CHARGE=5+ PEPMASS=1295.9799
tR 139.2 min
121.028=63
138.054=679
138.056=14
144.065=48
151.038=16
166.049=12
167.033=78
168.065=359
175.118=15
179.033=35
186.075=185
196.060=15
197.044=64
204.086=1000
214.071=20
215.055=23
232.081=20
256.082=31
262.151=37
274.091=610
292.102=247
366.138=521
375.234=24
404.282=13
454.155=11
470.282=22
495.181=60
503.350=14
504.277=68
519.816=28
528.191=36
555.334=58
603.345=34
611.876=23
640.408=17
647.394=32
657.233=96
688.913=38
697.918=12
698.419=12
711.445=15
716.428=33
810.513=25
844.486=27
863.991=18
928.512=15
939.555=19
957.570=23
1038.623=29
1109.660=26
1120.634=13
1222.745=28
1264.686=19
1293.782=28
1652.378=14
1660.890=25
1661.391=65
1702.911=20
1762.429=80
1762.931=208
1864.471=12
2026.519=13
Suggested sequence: (+304.21)-VVHAVEVALATFNAESNGSYLQLVEISR, glycosylated (about 3155 Da of glycan, composition uncertain)
Est. probability: 0.90
Observed mass: 6474.863 Da
Ion assignments:
- 138.05: HexNAc fragment oxonium
- 144.07: HexNAc fragment oxonium
- 168.07: HexNAc-2H2O oxonium
- 175.12: y1
- 186.08: HexNAc-H2O oxonium
- 204.09: HexNAc oxonium
- 262.15: y2
- 274.09: NeuAc-H2O oxonium
- 292.10: NeuAc oxonium
- 366.14: HexHexNAc oxonium
- 375.23: y3
- 404.28: b1
- 470.28: b6^2
- 503.35: b2
- 504.28: y4
- 519.82: b7^2
- 528.19: Hex2HexNAc oxonium
- 555.33: b8^2
- 603.35: y5
- 611.88: b9^2
- 640.41: b3
- 647.39: b10^2
- 657.23: HexHexNAcNeuAc oxonium
- 688.91: b11-H2O^2
- 697.92: b11^2
- 698.42: y6-H2O
- 711.45: b4
- 716.43: y6
- 810.51: b5
- 844.49: y7
- 863.99: b14^2
- 928.51: b15^2
- 939.56: b6
- 957.57: y8
- 1038.62: b7
- 1109.66: b8
- 1120.63: y9
- 1222.75: b9
- 1264.69: y11
- 1293.78: b10
- 1660.89: Y0^2
- 1661.39: Y0^2 M+1
- 1762.43: Y1^2
- 1762.93: Y1^2 M+1

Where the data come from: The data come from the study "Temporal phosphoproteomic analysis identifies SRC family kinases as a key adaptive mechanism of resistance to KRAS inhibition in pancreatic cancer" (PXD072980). Biological source: Homo sapiens. The sample: strain: SW1990; material: pancreatic cancer cells. Peptides were generated by digestion with trypsin. Spectra were acquired by HCD fragmentation; the instrument was Orbitrap Exploris 480.